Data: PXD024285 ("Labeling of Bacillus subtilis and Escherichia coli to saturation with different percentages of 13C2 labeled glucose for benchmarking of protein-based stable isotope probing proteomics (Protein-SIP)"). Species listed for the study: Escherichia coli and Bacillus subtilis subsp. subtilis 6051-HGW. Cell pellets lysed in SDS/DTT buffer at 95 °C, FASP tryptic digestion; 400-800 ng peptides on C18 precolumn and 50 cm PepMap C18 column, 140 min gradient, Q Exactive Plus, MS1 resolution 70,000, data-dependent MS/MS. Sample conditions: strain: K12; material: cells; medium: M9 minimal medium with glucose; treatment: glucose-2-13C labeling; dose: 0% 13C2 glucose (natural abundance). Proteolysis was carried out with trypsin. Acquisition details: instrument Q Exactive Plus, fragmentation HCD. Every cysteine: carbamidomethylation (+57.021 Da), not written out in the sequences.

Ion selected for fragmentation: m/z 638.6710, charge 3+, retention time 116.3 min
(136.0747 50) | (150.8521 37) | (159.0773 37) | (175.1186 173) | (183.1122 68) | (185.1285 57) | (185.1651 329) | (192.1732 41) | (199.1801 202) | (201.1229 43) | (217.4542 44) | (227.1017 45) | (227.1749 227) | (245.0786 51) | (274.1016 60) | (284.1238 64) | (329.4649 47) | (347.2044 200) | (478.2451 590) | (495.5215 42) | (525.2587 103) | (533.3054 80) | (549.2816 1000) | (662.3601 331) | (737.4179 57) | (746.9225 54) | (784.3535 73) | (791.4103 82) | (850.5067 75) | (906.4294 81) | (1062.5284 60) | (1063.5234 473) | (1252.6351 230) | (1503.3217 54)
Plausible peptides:
- LLIGPEGGLSADEIAMTAR	99%
Mods: none
Explained intensity: 71%
Bond coverage: 10 of 18
Protein match: Ribosomal RNA small subunit methyltransferase E (rsmE, P0AGL7)
Protein positions: 191-209
Organism: Escherichia coli
Precursor neutral mass: 1912.991 Da
Peak labels:
  159.0773 SA internal
  175.1186 y1
  183.1122 LS-H2O internal
  185.1285 IA internal
  199.1801 a2
  201.1229 LS internal
  227.1017 PE internal
  227.1749 b2
  245.0786 DE internal
  274.1016 SAD internal
  284.1238 GPE internal
  347.2044 y3
  478.2451 y4
  549.2816 y5
  662.3601 y6
  737.4179 b8
  791.4103 y7
  850.5067 b9
  906.4294 y8
  1252.6351 b13